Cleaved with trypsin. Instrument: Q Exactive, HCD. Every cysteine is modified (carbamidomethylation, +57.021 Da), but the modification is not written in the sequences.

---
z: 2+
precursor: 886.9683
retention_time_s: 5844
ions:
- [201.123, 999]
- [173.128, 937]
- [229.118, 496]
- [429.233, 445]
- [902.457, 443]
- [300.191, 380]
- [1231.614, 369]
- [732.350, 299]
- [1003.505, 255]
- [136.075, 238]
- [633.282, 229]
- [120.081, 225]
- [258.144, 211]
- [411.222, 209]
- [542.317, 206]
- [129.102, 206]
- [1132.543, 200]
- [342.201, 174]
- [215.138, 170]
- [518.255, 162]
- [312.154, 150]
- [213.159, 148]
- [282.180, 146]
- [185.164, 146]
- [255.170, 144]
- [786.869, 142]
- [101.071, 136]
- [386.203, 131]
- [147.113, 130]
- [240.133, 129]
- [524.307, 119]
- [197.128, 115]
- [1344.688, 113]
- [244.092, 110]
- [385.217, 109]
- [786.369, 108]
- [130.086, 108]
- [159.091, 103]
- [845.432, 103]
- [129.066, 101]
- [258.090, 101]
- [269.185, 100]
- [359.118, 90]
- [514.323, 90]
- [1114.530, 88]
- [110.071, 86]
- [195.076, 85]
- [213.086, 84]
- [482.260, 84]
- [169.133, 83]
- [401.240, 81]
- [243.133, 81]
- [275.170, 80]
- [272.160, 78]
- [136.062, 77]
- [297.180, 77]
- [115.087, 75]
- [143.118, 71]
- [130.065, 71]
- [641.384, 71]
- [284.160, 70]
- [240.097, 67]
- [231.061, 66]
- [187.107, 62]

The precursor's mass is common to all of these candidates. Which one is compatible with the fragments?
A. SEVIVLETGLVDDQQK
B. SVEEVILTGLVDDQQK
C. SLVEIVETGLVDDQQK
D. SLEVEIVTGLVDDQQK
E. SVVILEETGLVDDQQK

C, i.e. SLVEIVETGLVDDQQK.

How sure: very strong
Annotated peaks: y(1) (147.113), y(2) (275.170), y(4) (518.255), y(5) (633.282), y(6) (732.350), y(7) (845.432), y(8) (902.457), y(9) (1003.505), y(10) (1132.543), y(11) (1231.614), y(12) (1344.688), b(2) (201.123), b(3) (300.191), b(4) (429.233), b(5) (542.317), b(6) (641.384), y(1)-H2O (129.102), y(1)-NH3 (130.086), y(2)-NH3 (258.144), y(3)-H2O (385.217), y(3)-NH3 (386.203), y(10)-H2O (1114.530), b(3)-H2O (282.180), b(4)-H2O (411.222), b(5)-H2O (524.307), a(2) (173.128), a(4) (401.240), a(5) (514.323), int LV-CO (185.164), int LV (213.159), int EI-CO (215.138), int VE (229.118), int DD (231.061), int EI (243.133), int DQ (244.092), int TGL (272.160), int LVE (342.201), int DDQ (359.118), immonium Q (101.071)